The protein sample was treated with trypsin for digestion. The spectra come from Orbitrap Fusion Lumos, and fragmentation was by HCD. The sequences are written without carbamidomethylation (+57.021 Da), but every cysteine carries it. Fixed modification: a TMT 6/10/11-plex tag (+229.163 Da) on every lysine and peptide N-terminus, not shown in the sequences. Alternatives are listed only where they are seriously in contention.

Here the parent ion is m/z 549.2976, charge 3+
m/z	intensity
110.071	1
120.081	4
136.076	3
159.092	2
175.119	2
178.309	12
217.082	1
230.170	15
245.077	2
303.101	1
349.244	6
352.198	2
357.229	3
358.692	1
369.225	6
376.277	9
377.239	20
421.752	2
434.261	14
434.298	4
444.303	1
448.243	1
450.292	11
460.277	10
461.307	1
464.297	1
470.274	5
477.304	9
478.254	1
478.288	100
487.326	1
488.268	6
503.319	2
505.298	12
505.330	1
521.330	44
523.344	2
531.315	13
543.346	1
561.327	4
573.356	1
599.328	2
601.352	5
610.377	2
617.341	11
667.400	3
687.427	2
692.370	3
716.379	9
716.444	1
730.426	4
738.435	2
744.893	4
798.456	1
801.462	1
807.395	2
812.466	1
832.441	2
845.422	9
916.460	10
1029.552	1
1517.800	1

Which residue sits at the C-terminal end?
It is arginine (R).

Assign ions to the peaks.
120.081 = F immonium, 175.119 = y1+, 230.170 = whole tag, 352.198 = y3-NH3+, 369.225 = y3+, 460.277 = a3+, 470.274 = y4+, 488.268 = b3+, 573.356 = a4+, 599.328 = y5-H2O+, 601.352 = b4+, 617.341 = y5+, 716.379 = b5+, 730.426 = y6+, 801.462 = y7+, 845.422 = b6+, 916.460 = b7+, 1029.552 = b8+

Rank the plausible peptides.
SNGIDEALFTPPR
Posterior probability: 0.99

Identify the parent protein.
12-oxophytodienoate reductase 1 (OPR1, Q8LAH7), residues 139 to 151.

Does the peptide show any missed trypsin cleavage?
None.

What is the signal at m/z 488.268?
The peak at m/z 488.268 is the ion b3+, which here means the first 3 residues (SNG), charge 1+.